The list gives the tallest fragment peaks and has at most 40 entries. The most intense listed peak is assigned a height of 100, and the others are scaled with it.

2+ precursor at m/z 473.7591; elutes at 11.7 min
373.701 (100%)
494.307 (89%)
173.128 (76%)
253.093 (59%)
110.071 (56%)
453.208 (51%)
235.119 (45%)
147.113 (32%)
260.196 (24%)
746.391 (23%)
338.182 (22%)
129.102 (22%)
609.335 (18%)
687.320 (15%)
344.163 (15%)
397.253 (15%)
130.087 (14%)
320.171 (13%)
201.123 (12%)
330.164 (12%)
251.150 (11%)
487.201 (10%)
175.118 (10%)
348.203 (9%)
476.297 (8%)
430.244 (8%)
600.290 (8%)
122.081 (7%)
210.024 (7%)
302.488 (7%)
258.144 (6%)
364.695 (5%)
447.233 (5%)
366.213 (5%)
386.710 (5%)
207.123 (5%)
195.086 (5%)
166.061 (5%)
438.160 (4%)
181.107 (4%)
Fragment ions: {"y1": 147.113, "y2": 260.196, "y3": 397.253, "y4": 494.307, "y5": 609.335, "y6": 746.391, "y6++": 373.701, "y7++": 430.244, "b2": 201.123, "b3": 338.182, "b4": 453.208, "b6": 687.320, "b6++": 344.163, "y1-H2O": 129.102, "y1-NH3": 130.087, "y4-H2O": 476.297, "y6-H2O++": 364.695, "b3-H2O": 320.171, "a2": 173.128, "int(PH-CO)": 207.123, "int(PH)": 235.119, "int(LH)": 251.150, "int(HD)": 253.093, "int(PHL)": 348.203, "int(HDPH)": 487.201, "imm. H": 110.071}
Best candidate: SLHDPHLK
Probability: 99%
Formula: C42H67N13O12
Monoisotopic mass: 945.5032 Da
Precursor error: +0.5 ppm
Share of listed intensity explained: 89%
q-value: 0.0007
Source protein: Fibrous sheath-interacting protein 2 (FSIP2, Q5CZC0)
Location: 99-106
Species: Homo sapiens
Measured neutral mass: 945.504 Da
Residues the ladder does not order: none

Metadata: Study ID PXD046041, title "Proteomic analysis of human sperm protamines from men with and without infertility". The sample originates from Homo sapiens. Sample details: material: sperm; extract: acid-extracted protamines, gel bands of protamine 1 and 2. The peptides come from proteins digested with trypsin. Run on Orbitrap Fusion Lumos.